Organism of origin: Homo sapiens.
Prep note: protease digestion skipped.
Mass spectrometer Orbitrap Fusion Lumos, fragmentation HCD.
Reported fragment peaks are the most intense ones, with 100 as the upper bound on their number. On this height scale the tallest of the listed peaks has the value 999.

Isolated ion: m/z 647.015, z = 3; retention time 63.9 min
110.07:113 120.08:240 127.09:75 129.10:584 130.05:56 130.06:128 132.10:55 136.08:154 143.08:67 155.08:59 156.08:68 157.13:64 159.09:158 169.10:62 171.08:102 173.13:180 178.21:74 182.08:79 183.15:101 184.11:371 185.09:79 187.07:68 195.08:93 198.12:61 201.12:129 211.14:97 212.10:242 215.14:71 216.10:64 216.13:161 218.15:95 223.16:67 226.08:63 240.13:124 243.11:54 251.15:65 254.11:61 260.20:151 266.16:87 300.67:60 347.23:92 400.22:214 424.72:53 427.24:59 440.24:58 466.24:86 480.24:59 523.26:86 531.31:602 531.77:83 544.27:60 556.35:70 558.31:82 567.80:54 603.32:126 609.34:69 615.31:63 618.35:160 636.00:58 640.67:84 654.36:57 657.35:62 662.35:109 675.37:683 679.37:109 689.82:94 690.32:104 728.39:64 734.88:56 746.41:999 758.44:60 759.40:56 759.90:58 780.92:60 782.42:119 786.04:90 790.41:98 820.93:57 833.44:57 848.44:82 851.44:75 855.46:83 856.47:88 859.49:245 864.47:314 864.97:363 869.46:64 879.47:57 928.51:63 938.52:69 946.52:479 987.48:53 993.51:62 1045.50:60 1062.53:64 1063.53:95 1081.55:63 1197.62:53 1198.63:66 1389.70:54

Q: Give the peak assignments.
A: 132.10 y1+, 159.09 imm(W), 173.13 internal-SL-CO, 183.15 internal-PL-CO, 184.11 a2+, 185.09 internal-SP, 195.08 b2-NH3+, 198.12 internal-SK-H2O, 201.12 internal-SL, 211.14 internal-PL, 212.10 b2+, 216.10 internal-QS, 216.13 internal-SK, 260.20 y2+, 266.16 y5++, 300.67 y6-H2O++, 347.23 y3+, 400.22 internal-QSLA, 424.72 b7-NH3++, 531.31 y5+, 531.77 b9-H2O++, 618.35 y6+, 654.36 internal-PLKEW, 657.35 y7-H2O+, 662.35 b6-NH3+, 675.37 y7+, 679.37 b6+, 728.39 y8-H2O+, 746.41 y8+, 759.40 y14++, 759.90 y14++ M+1, 782.42 internal-PLKEWQ, 855.46 y16-H2O++, 859.49 y9+, 864.47 y16++, 864.97 y16++ M+1, 928.51 y10-H2O+, 946.52 y10+, 993.51 b8+, 1062.53 b9-H2O+, 1063.53 b9-NH3+, 1389.70 y13+

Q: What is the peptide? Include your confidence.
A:
1) NPPLKEWQSLAGSPSSKL [99%]